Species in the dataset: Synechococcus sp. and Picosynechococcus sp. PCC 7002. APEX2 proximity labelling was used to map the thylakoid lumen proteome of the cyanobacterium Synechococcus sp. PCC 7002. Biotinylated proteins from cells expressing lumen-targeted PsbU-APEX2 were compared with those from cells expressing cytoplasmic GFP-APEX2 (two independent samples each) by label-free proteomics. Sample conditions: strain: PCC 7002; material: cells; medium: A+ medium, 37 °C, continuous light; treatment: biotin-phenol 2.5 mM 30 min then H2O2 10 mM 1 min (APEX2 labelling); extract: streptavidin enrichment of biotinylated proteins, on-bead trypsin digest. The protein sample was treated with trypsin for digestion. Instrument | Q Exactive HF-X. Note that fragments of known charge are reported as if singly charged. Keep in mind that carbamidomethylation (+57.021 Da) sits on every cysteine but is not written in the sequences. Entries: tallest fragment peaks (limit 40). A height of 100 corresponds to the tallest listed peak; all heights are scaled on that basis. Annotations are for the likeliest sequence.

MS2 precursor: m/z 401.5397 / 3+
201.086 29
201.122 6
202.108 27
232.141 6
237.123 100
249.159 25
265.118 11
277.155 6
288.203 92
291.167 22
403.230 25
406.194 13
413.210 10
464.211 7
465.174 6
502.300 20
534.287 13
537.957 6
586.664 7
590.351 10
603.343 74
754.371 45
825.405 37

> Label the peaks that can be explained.
291.167 → y3 +GSK
406.194 → y4 +D
534.287 → y5 +K
754.371 → y7 +GY
825.405 → y8 +A
413.210 → y8 2+
265.118 → b2 +TY
237.123 → a2
249.159 → int YL-CO
277.155 → int YL
464.211 → int GYKD

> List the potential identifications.
TYLAGYKDGSK (prob. 99%)

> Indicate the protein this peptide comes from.
Cytochrome c6 (petJ, O30881, Picosynechococcus sp.), residues 62 to 72.

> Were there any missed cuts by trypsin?
1, C-terminal to K7.